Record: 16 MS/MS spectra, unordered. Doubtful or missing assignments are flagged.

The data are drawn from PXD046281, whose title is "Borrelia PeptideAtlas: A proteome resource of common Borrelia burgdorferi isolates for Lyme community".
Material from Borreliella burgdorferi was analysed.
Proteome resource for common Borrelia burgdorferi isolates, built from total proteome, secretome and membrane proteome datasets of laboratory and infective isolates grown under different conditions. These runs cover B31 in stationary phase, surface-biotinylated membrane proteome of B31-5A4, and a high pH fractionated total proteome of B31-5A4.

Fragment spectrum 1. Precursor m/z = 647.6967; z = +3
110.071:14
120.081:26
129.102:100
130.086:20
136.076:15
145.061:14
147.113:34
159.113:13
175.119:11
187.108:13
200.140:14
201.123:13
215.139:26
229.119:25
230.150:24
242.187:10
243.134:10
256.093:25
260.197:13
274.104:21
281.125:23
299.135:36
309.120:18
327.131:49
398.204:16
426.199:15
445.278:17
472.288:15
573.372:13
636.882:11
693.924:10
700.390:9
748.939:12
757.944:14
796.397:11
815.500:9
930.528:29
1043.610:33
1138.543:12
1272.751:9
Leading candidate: (pyro)-EGSAVEITKLDEIKNALK isolated at M+1 (prob. 99%)
Calculated mass: 1939.0626 Da
Share of listed intensity explained: 74%
Peak annotations:
y1-H2O: 129.102
y1-NH3: 130.086
internal-GS: 145.061
y1: 147.113
internal-VE-CO: 201.123
internal-IT: 215.139
internal-VE: 229.119
internal-TK: 230.150
y2-H2O: 242.187
internal-EI: 243.134
b3: 256.093
y2: 260.197
a4: 299.135
b4-H2O: 309.120
b4: 327.131
a5: 398.204
b5: 426.199
y4: 445.278
y5: 573.372
y11++: 636.882
y13-H2O++: 748.939
y13++: 757.944
y7: 815.500
y8: 930.528
y9: 1043.610
y11: 1272.751

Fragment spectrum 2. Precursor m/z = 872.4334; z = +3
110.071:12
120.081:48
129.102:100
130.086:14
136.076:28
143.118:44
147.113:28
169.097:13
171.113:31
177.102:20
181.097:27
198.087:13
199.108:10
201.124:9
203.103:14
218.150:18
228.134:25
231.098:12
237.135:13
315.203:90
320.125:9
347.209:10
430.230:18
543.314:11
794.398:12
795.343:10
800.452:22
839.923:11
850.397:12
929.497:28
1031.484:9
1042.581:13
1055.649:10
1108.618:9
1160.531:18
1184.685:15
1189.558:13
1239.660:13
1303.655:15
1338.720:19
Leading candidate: unknown

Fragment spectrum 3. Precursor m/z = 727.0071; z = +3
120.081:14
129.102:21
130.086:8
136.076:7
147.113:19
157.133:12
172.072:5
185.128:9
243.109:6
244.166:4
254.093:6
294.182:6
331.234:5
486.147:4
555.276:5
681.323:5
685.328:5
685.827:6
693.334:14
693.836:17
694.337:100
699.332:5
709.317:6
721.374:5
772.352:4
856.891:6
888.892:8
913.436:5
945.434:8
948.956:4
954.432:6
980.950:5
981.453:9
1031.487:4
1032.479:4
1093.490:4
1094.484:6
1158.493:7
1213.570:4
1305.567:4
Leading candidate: unidentified

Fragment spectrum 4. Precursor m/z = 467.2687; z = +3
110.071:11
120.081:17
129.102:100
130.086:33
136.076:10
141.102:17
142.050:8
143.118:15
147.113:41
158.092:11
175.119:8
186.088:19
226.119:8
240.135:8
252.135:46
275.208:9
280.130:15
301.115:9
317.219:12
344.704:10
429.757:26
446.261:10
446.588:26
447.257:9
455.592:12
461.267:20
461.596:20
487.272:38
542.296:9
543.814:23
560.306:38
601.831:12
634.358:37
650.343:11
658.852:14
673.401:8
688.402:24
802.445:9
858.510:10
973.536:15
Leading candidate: no peptide assigned

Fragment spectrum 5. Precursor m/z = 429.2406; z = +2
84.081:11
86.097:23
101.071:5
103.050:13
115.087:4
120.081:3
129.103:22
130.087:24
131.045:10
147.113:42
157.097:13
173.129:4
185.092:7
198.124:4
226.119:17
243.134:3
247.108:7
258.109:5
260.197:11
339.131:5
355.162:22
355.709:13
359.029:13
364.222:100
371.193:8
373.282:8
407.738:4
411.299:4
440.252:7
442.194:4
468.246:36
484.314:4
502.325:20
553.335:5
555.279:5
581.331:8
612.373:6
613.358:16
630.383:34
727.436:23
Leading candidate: (ac)-SPQELIK isolated at M+1 (prob. 90%)
Calculated mass: 855.4702 Da
Share of listed intensity explained: 81%
Peak annotations:
imm(K-NH3): 84.081
imm(L/I): 86.097
imm(Q): 101.071
y1-H2O: 129.103
y1-NH3: 130.087
y1: 147.113
internal-PQ-CO: 198.124
internal-PQ: 226.119
internal-EL: 243.134
internal-QE: 258.109
y2: 260.197
b3: 355.162
y6-NH3++: 355.709
y6++: 364.222
internal-QEL: 371.193
y3: 373.282
internal-PQEL: 468.246
y4-H2O: 484.314
y4: 502.325
internal-PQELI: 581.331
y5-H2O: 612.373
y5-NH3: 613.358
y5: 630.383
y6: 727.436

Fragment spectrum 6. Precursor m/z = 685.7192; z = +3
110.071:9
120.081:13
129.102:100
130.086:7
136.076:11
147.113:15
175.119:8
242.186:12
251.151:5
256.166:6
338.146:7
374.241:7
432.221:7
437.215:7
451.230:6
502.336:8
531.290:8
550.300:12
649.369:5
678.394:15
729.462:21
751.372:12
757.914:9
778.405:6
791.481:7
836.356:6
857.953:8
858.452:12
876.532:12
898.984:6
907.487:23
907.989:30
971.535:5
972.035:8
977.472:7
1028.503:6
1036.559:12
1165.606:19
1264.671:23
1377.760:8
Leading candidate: IKVAEHIVEC(cam)FGGIKNIK (prob. 99%)
Calculated mass: 2054.1347 Da
Share of listed intensity explained: 80%
Peak annotations:
imm(H): 110.071
imm(F): 120.081
y1-H2O: 129.102
y1-NH3: 130.086
y1: 147.113
b2: 242.186
internal-HI: 251.151
internal-AEH: 338.146
y3: 374.241
internal-VAEH: 437.215
internal-AEHI: 451.230
y4: 502.336
b6: 678.394
y7: 729.462
y13++: 757.914
b7: 791.481
y15++: 857.953
y15++ 13C: 858.452
y8: 876.532
y16++: 907.487
y16++ 13C: 907.989
y17++: 971.535
y17++ 13C: 972.035
y9: 1036.559
y10: 1165.606
y11: 1264.671
y12: 1377.760

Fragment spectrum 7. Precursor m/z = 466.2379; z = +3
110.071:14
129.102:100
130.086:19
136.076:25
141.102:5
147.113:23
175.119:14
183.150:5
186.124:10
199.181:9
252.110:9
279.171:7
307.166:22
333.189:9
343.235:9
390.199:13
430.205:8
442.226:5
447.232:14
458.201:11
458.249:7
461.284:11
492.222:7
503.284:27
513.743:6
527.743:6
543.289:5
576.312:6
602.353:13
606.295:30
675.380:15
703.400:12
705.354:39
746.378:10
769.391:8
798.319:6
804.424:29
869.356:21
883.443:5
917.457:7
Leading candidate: no confident match

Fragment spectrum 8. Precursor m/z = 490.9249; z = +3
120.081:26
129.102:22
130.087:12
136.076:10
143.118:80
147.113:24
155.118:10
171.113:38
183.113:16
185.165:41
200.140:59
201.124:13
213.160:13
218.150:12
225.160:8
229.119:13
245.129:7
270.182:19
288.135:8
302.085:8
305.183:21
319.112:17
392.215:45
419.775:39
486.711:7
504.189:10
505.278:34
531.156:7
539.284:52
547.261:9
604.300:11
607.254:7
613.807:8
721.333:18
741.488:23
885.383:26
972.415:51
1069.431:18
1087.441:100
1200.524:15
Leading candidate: unknown

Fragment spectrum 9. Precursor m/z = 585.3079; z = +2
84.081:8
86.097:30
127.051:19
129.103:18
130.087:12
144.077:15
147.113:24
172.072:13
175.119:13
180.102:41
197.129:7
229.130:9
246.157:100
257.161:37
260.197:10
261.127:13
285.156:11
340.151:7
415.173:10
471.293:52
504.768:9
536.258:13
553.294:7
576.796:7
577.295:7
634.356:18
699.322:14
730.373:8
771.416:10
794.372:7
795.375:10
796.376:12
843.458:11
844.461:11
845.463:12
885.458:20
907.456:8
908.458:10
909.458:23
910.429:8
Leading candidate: (ac)-W(ox)KYYPLNK (prob. 90%)
Calculated mass: 1168.5917 Da
Share of listed intensity explained: 35%
Peak annotations:
imm(K-NH3): 84.081
imm(L/I): 86.097
y1-H2O: 129.103
y1-NH3: 130.087
y1: 147.113
y4: 471.293
b3: 536.258
parent-NH3++: 576.796
parent-NH3++ 13C: 577.295
y5: 634.356
b4: 699.322
b5: 796.376
b6: 909.458

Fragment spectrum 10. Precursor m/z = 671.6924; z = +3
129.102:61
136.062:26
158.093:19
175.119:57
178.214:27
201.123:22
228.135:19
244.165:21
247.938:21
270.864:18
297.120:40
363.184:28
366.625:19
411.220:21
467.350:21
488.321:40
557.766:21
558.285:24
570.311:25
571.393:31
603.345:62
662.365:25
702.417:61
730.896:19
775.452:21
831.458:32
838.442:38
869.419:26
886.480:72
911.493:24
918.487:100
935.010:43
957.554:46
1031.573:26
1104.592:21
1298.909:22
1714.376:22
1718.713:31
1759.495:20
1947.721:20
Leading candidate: (ac)-TPNEIRDIISEVDILSR isolated at M+1 (prob. 98%)
Calculated mass: 2011.0586 Da
Share of listed intensity explained: 40%
Peak annotations:
y1-NH3: 158.093
y1: 175.119
y4: 488.321
y5: 603.345
y6: 702.417
y7: 831.458
y15++: 886.480
y8: 918.487
y16++: 935.010
y9: 1031.573

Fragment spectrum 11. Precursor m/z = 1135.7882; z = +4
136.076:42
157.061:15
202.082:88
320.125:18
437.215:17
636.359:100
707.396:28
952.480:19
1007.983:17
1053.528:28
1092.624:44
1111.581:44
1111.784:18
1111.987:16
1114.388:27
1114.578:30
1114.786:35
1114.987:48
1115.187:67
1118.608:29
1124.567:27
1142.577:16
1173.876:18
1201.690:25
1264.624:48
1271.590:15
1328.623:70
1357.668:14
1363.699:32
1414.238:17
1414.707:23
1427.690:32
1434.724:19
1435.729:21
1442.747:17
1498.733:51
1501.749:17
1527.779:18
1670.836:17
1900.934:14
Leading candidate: no reliable match

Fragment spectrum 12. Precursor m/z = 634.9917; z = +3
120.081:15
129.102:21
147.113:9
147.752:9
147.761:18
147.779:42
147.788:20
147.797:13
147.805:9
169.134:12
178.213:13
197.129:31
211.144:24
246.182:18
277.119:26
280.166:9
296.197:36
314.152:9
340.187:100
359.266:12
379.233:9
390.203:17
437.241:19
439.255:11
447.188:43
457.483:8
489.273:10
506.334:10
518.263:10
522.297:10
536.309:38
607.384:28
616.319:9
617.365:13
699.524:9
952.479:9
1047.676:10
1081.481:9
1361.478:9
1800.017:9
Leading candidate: no confident match

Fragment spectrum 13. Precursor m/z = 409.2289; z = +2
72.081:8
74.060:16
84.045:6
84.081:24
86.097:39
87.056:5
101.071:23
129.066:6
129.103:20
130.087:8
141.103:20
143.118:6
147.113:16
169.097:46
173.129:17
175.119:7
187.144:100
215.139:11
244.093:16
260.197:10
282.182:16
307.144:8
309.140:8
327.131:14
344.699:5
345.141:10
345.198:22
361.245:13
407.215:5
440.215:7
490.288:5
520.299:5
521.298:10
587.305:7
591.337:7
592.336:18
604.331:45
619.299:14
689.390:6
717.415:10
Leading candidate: (ac)-GNLETIK isolated at M+1 (prob. 85%) or (ac)-GLNETIK isolated at M+1 (prob. 10%)
Calculated mass: 815.4389 Da
Share of listed intensity explained: 27%
Peak annotations (first sequence):
imm(T): 74.060
imm(E-H2O): 84.045
imm(K-NH3): 84.081
imm(L/I): 86.097
imm(N): 87.056
y1-H2O: 129.103
y1-NH3: 130.087
y1: 147.113
y2: 260.197
y3: 361.245
y4: 490.288
y6: 717.415

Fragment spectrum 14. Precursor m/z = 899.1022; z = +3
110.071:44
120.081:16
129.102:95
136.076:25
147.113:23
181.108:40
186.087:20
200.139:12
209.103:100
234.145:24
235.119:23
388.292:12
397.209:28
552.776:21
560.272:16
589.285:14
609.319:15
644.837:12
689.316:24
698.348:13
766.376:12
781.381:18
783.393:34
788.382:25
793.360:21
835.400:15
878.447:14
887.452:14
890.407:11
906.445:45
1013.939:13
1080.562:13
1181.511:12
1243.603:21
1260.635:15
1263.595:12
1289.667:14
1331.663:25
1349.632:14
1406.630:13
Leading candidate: HAPSRDEIPTLANEQM(ox)VVEYYSK isolated at M+2 (prob. 90%)
Calculated mass: 2692.2803 Da
Share of listed intensity explained: 67%
Peak annotations:
imm(H): 110.071
y1-H2O: 129.102
imm(Y): 136.076
y1: 147.113
a2: 181.108
internal-AN: 186.087
b2: 209.103
y2: 234.145
y3: 397.209
b10++: 552.776
y4: 560.272
b11++: 609.319
b12++: 644.837
y5: 689.316
internal-PSRDEI: 698.348
b14++: 766.376
y6: 788.382
b7: 793.360
a8: 878.447
y7: 887.452
b8: 906.445

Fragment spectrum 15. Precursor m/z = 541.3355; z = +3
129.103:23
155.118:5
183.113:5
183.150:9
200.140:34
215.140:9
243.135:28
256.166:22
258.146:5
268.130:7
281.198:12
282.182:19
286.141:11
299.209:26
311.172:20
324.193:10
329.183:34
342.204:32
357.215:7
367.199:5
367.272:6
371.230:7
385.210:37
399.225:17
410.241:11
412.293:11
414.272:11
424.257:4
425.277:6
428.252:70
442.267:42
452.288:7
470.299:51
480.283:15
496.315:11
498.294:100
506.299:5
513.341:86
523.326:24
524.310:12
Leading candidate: none found

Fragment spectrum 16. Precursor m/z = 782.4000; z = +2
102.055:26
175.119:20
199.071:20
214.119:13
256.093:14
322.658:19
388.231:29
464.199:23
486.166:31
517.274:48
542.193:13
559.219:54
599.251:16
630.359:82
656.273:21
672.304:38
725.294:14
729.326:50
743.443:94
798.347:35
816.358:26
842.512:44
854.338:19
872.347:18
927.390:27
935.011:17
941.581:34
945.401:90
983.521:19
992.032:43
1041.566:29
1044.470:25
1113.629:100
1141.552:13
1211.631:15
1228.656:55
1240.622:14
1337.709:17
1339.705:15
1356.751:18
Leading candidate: unidentified